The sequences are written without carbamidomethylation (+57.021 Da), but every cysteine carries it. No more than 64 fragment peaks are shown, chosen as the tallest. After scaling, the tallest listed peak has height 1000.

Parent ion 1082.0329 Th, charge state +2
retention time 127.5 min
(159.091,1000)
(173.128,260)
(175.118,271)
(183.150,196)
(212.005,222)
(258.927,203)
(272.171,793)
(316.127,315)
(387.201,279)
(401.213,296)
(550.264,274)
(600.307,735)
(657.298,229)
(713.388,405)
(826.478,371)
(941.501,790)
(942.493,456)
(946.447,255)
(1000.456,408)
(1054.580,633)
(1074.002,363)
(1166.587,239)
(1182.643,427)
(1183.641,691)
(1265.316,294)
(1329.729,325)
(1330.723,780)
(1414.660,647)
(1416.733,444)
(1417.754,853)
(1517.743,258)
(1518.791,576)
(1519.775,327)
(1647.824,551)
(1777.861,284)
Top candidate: no confident match

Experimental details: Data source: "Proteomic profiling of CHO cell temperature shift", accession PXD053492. This sample is of Cricetulus griseus origin. Sample details: strain: CHO-K1 (monoclonal antibody producing); material: cells; medium: SFM-II; treatment: temperature shift to 31 °C. The peptides result from digestion with trypsin. The fragmentation method was HCD, and the measurements were made on Orbitrap Eclipse.